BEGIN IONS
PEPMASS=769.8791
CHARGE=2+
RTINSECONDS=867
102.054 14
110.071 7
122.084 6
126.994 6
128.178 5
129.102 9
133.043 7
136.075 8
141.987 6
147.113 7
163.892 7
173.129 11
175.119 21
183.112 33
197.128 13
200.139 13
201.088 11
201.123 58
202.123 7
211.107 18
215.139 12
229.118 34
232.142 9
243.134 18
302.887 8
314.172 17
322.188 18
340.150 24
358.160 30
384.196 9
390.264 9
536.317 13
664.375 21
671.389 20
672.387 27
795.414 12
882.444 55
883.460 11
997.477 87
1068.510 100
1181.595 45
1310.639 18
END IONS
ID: EVELADSMQTLFR (confidence 99%)
Modifications: none
Calculated mass: 1537.7446 Da
Error: -0.6 ppm
Explained intensity: 73%
Cleavages seen: 10 of 12
Neutral mass: 1537.744 Da
Stretches of unproven order: E1-V2, T10-L11
Fragment assignments:
* 102.054 = a1
* 175.119 = y1
* 197.128 = int TL-H2O
* 201.123 = a2
* 211.107 = b2-H2O
* 215.139 = int TL
* 229.118 = b2
* 243.134 = int EL
* 314.172 = int ELA
* 322.188 = y2
* 340.150 = b3-H2O
* 358.160 = b3
* 536.317 = y4
* 664.375 = y5
* 795.414 = y6
* 882.444 = y7
* 997.477 = y8
* 1068.510 = y9
* 1181.595 = y10
* 1310.639 = y11

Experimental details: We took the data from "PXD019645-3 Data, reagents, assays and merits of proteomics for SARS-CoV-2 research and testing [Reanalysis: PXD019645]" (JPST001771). Sample conditions: material: cells. The protease used was trypsin. Analysis was carried out on Orbitrap Fusion Lumos.